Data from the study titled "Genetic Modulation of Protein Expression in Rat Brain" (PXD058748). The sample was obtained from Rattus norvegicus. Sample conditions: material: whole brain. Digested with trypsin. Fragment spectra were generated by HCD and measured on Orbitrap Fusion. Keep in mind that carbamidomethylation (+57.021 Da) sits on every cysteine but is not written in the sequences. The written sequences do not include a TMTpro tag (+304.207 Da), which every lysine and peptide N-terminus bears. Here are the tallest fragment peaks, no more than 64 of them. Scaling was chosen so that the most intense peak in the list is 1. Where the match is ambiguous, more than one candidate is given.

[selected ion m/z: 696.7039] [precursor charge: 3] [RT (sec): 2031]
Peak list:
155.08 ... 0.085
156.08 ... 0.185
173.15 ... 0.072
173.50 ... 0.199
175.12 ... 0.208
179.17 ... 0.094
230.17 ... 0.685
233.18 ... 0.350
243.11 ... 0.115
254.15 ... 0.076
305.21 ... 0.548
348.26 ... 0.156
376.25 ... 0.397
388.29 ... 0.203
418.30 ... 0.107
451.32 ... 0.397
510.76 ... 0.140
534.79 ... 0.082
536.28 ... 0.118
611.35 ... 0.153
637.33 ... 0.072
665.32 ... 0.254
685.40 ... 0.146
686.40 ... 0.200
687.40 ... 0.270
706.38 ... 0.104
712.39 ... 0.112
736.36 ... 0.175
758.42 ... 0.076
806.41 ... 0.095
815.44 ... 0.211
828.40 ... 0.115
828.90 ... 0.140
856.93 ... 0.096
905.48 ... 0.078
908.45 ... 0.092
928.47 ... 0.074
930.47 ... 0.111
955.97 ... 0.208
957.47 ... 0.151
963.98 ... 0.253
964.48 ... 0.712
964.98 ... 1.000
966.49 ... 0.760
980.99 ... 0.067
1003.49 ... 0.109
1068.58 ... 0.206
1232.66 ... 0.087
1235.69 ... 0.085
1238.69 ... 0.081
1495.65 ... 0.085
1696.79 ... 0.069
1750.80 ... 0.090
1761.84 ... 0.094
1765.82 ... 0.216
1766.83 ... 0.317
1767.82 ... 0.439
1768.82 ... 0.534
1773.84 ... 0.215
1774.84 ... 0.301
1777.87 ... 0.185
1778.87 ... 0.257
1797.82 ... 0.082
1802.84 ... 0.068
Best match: ACEAQRPGVGFCK
ID confidence: secure
Monoisotopic mass: 2087.0901 Da | Matched intensity: 25% | Cleavages seen: 9 of 12 | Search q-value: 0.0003 | Organism: Rattus norvegicus | Neutral mass: 2087.090 Da
Assignments: {"internal-PGV": 254.15, "cleaved tag": 305.21, "a1": 348.26, "b1": 376.25, "y1": 451.32, "b6^2": 510.76, "y7^2": 534.79, "b2": 536.28, "y2": 611.35, "b9^2": 637.33, "b3": 665.32, "y10^2": 712.39, "b4": 736.36, "y3": 758.42, "y4": 815.44, "y12^2": 856.93, "b6-17": 1003.49, "y7": 1068.58}